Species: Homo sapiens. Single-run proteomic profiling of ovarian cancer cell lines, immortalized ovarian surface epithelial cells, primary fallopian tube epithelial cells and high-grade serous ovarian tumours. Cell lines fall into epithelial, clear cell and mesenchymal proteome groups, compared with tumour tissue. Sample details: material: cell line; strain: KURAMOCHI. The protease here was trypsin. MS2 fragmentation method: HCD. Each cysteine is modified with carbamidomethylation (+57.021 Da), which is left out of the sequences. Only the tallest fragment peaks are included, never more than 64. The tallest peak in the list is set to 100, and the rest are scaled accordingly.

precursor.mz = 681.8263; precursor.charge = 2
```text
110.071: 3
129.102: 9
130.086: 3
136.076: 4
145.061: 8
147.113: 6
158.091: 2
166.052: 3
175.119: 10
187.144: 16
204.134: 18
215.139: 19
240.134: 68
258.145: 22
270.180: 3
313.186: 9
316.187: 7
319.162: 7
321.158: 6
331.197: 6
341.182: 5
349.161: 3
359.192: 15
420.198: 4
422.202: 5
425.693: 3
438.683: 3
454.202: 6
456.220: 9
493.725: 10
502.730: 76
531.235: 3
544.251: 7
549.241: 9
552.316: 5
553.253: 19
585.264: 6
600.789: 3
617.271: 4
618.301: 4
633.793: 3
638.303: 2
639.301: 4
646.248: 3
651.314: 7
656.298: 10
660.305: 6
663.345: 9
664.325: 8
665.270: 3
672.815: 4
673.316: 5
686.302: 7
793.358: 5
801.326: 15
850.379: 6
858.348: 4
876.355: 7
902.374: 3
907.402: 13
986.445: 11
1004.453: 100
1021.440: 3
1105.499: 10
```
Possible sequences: {"[Carbamyl]-TLTPGGHAEHDGK": 0.99}
Molecular formula: C56H87N19O21
Intensity explained: 78%
Bonds covered: 12 of 12
Protein's organism: Homo sapiens
Observed mass: 1361.638 Da
Order taken from the database: none
Peak annotations:
- 110.07: H immonium
- 129.10: y(1)-18
- 130.09: y(1)-17
- 145.06: b(1)
- 147.11: y(1)
- 187.14: int LT-28
- 204.13: y(2)
- 215.14: int LT
- 240.13: b(2)-18
- 258.15: b(2)
- 319.16: y(3)
- 331.20: a(3)
- 341.18: b(3)-18
- 349.16: int PGGH
- 359.19: b(3)
- 420.20: int PGGHA
- 425.69: y(8)(2+)
- 454.20: y(9)(2+)
- 456.22: y(4)
- 493.73: y(10)-18(2+)
- 502.73: y(10)(2+)
- 544.25: y(11)-18(2+)
- 549.24: int PGGHAE
- 553.25: y(11)(2+)
- 585.26: y(5)
- 600.79: y(12)-18(2+)
- 656.30: y(6)
- 672.82: precursor-18(2+)
- 673.32: precursor-17(2+)
- 793.36: y(7)
- 850.38: y(8)
- 907.40: y(9)
- 986.45: y(10)-18
- 1004.45: y(10)
- 1105.50: y(11)